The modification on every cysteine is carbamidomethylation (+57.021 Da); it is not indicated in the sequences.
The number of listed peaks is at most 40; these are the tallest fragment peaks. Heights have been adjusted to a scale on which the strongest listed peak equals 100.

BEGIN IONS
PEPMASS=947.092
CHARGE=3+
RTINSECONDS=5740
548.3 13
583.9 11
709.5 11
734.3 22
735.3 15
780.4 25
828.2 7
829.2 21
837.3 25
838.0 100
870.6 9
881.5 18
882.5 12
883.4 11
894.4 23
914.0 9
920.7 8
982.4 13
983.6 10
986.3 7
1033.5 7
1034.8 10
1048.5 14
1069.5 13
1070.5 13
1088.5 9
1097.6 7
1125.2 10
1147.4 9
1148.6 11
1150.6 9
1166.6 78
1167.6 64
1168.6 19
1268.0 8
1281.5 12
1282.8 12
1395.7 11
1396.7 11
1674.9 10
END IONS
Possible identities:
- DEYKRMYEESINDPSTFWGNMAR - fairly confident
Calculated monoisotopic mass: 2838.2378 Da
Protein: Probable acetyl-coenzyme A synthetase (SPCC191.02c, P78773)
Observed mass: 2838.254 Da
Order not fixed by the main ion series: D1-Y7, E8-I11, G19-R23
Fragment assignments: 548.3 y5, 583.9 y10^2+, 734.3 y6, 828.2 b13-H2O^2+, 837.3 b13^2+, 881.5 y7, 882.5 y7 M+1, 982.4 y8, 986.3 b7, 1069.5 y9, 1097.6 b8-H2O, 1148.6 y10-H2O, 1166.6 y10, 1167.6 y10 M+1, 1281.5 y11, 1395.7 y12, 1396.7 y12 M+1

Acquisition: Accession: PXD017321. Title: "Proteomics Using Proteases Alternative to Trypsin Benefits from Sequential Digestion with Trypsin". Sample organism: Schizosaccharomyces pombe OY26. Sample details: strain: oy26; material: whole cell lysate; extract: in-gel digest with AspN. Digestion protease: Asp-N. Recorded with CID fragmentation (instrument: LTQ Orbitrap Elite). Low-resolution MS/MS; allow 0.5 m/z on fragment masses.